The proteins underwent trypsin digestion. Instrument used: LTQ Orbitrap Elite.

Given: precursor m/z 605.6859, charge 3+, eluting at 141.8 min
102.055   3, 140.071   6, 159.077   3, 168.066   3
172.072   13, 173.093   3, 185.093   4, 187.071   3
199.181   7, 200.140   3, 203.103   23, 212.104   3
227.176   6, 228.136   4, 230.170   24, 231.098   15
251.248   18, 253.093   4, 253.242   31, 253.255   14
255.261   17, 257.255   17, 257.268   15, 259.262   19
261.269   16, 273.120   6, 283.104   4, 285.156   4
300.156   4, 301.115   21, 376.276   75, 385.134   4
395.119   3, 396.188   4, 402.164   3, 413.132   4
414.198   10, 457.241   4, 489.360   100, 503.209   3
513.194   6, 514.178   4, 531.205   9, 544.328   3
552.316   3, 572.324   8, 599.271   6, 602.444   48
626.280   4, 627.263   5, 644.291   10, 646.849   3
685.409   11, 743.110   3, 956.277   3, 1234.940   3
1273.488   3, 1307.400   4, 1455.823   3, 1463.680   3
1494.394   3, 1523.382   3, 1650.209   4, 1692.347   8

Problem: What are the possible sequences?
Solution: TENGELIATGNLLLK(tmt), 99%

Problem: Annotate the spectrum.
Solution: 102.055: imm. E, 159.077: TG internal, 172.072: NG internal, 173.093: AT internal, 187.071: GE internal, 199.181: LI-CO internal, 200.140: NL-CO internal, 203.103: a2, 227.176: LI internal, 228.136: NL internal, 230.170: intact tag, 231.098: b2, 273.120: TGN internal, 283.104: ENG-H2O internal, 285.156: GNL internal, 300.156: GEL internal, 301.115: ENG internal, 376.276: y1, 385.134: b4-NH3, 402.164: b4, 414.198: NGEL internal, 489.360: y2, 503.209: a5, 513.194: b5-H2O, 514.178: b5-NH3, 531.205: b5, 602.444: y3, 626.280: b6-H2O, 627.263: b6-NH3, 644.291: b6

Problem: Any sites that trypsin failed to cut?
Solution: No, none.

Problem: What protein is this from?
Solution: Vitellinogen open beta-sheet domain-containing protein (MGAL_10B011716, A0A8B6HL13), residues 1178 to 1192 (shared; other genes: 1).